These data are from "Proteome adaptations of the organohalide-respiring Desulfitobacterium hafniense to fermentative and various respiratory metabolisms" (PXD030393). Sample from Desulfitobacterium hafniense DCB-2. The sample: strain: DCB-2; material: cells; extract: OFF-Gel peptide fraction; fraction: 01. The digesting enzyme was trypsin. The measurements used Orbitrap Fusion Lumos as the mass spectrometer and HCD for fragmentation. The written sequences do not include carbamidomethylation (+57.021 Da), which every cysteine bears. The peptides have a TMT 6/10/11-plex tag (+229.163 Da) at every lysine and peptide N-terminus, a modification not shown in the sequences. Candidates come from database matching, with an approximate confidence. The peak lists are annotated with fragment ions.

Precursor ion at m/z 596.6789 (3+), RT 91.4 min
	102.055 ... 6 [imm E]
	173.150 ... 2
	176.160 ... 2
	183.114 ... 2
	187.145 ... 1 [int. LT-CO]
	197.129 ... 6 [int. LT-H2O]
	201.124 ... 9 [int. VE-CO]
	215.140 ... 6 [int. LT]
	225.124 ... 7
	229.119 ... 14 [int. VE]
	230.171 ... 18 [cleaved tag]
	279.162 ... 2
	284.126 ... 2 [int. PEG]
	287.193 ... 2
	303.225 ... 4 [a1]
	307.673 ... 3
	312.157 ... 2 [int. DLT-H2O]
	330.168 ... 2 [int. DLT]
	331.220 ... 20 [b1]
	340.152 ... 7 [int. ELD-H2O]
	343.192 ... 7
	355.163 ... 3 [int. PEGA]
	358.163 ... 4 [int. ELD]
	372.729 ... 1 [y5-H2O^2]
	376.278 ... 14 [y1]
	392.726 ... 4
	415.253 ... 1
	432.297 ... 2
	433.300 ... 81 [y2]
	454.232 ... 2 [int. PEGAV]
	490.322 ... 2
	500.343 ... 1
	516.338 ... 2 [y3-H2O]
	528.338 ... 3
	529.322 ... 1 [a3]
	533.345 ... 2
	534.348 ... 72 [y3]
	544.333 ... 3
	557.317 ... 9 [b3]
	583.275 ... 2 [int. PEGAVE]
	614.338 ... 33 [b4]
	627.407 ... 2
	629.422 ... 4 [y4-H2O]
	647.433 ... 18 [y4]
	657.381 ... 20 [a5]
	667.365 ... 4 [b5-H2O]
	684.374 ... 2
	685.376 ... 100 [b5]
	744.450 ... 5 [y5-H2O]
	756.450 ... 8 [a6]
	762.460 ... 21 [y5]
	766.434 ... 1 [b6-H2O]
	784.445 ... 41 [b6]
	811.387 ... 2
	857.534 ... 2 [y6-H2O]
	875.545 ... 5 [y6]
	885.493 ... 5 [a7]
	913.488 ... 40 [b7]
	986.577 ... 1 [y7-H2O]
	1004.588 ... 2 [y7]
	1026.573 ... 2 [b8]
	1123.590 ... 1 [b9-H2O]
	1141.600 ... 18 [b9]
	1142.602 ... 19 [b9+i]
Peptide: TPEGAVELDLTGK [99%]
Modified residues: only the fixed ones; Molecular formula: C73[13C]8H136N16[15N]2O26; Precursor error: +3.7 ppm; Cleavages seen: 11 of 12; Protein: YlxR domain-containing protein (Dhaf_3678, B8FR08); Position in protein: 29-41; Organism: Desulfitobacterium hafniense; Measured neutral mass: 1787.015 Da; Residues the ladder does not order: P2-E3